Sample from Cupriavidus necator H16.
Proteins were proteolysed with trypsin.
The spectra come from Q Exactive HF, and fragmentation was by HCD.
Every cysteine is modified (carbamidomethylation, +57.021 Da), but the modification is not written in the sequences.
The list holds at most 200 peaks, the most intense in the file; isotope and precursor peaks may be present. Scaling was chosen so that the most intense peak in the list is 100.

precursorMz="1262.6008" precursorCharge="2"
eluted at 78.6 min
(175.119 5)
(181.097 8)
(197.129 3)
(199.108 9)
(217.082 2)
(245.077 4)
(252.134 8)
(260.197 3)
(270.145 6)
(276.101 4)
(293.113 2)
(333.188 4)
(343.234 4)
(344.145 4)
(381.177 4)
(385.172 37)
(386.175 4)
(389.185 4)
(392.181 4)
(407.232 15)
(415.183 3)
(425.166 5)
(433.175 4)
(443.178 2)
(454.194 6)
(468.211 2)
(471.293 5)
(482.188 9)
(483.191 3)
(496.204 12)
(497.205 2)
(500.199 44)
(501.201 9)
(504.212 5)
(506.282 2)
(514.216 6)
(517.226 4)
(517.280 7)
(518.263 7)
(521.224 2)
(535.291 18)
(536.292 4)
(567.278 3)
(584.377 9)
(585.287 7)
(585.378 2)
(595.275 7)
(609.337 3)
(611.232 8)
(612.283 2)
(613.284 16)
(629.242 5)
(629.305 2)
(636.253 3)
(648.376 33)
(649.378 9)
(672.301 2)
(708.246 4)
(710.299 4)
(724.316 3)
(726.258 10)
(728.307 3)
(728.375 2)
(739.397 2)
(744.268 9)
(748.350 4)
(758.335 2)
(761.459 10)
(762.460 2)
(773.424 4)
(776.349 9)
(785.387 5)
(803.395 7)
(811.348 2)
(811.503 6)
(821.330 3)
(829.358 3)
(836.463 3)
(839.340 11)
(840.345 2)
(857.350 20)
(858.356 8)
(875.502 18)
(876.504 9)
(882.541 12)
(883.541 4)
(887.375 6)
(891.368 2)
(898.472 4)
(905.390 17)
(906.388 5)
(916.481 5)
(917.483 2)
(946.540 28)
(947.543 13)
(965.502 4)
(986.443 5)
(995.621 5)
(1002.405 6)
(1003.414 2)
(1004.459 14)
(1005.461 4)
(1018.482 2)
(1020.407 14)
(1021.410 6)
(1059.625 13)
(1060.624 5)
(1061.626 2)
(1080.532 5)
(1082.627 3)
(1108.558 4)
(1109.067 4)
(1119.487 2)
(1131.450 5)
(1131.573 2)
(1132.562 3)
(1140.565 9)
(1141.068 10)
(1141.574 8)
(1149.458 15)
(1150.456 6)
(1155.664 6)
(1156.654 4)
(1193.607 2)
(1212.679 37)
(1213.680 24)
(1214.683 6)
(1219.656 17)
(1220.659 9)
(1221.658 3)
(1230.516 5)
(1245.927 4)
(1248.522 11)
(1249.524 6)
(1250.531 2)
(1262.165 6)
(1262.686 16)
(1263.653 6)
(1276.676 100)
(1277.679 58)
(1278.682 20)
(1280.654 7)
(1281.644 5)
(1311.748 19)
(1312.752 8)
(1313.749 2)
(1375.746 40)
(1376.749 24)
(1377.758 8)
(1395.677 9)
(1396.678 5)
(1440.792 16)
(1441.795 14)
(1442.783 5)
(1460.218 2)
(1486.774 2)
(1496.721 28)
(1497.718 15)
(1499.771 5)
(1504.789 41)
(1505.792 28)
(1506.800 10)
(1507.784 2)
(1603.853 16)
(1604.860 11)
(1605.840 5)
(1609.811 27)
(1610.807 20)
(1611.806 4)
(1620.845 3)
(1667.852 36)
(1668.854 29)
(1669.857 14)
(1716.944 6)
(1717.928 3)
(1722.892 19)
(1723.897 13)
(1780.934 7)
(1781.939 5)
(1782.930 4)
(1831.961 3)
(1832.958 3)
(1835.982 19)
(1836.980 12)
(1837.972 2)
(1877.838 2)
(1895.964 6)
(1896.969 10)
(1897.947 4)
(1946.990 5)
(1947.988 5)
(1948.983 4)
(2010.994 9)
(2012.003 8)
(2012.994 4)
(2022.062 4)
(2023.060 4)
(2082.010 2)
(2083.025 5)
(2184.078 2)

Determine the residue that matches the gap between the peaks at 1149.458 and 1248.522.
Difference 99.064, in line with valine (V) (residue mass 99.068).

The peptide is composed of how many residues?
Length: 22 residues.

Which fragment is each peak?
181.097 = int PT-H2O, 199.108 = int PT, 217.082 = a2, 245.077 = b2, 252.134 = int PTA-H2O, 260.197 = y2, 270.145 = int PTA, 276.101 = int QM[Oxidation], 293.113 = int YE, 343.234 = y3-CH4SO, 344.145 = int DDL, 385.172 = int PTAD, 386.175 = int PTAD iso1, 389.185 = int LQM[Oxidation], 392.181 = int DLY, 407.232 = y3, 415.183 = a4, 425.166 = b4-H2O, 443.178 = b4, 471.293 = y4-CH4SO, 496.204 = b5-H2O, 497.205 = b5-H2O iso1, 500.199 = int PTADD, 501.201 = int PTADD iso1, 514.216 = b5, 517.280 = y4-H2O, 518.263 = y4-NH3, 521.224 = int DLYE, 535.291 = y4, 536.292 = y4 iso1, 584.377 = y5-CH4SO, 585.378 = y5-CH4SO iso1, 611.232 = b6-H2O, 613.284 = int PTADDL, 629.242 = b6, 648.376 = y5, 649.378 = y5 iso1, 726.258 = b7-H2O, 744.268 = b7, 761.459 = y6, 762.460 = y6 iso1, 811.503 = y7-CH4SO, 829.358 = a8, 839.340 = b8-H2O, 840.345 = b8-H2O iso1, 857.350 = b8, 858.356 = b8 iso1, 875.502 = y7, 876.504 = y7 iso1, 882.541 = y8-CH4SO, 883.541 = y8-CH4SO iso1, 946.540 = y8, 947.543 = y8 iso1, 995.621 = y9-CH4SO, 1002.405 = b9-H2O, 1003.414 = b9-H2O iso1, 1020.407 = b9, 1021.410 = b9 iso1, 1059.625 = y9, 1060.624 = y9 iso1, 1061.626 = y9 iso2, 1131.450 = b10-H2O, 1140.565 = y20²⁺, 1141.068 = y20²⁺ iso1, 1141.574 = y20²⁺ iso2, 1149.458 = b10, 1150.456 = b10 iso1, 1212.679 = y11-CH4SO, 1213.680 = y11-CH4SO iso1, 1214.683 = y11-CH4SO iso2, 1219.656 = y10, 1220.659 = y10 iso1, 1221.658 = y10 iso2, 1230.516 = b11-H2O, 1248.522 = b11, 1249.524 = b11 iso1, 1250.531 = b11 iso2, 1276.676 = y11, 1277.679 = y11 iso1, 1278.682 = y11 iso2, 1311.748 = y12-CH4SO, 1312.752 = y12-CH4SO iso1, 1313.749 = y12-CH4SO iso2, 1375.746 = y12, 1376.749 = y12 iso1, 1377.758 = y12 iso2, 1440.792 = y13-CH4SO, 1441.795 = y13-CH4SO iso1, 1486.774 = y13-H2O, 1504.789 = y13, 1505.792 = y13 iso1, 1506.800 = y13 iso2, 1603.853 = y14-CH4SO, 1604.860 = y14-CH4SO iso1, 1667.852 = y14, 1668.854 = y14 iso1, 1669.857 = y14 iso2, 1716.944 = y15-CH4SO, 1780.934 = y15, 1781.939 = y15 iso1, 1782.930 = y15 iso2, 1831.961 = y16-CH4SO, 1832.958 = y16-CH4SO iso1, 1895.964 = y16, 1896.969 = y16 iso1, 1946.990 = y17-CH4SO, 1947.988 = y17-CH4SO iso1, 1948.983 = y17-CH4SO iso2, 2010.994 = y17, 2012.003 = y17 iso1, 2012.994 = y17 iso2, 2082.010 = y18

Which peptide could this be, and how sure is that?
DEPTADDLYEVGCIANILQM[Oxidation]LK (confident, 99%)

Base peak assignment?
Peak at m/z 1276.676, assigned y11: the last 11 residues (GCIANILQMLK), charge 1+.

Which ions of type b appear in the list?
b2, b4, b5, b6, b7, b8, b9, b10 and b11.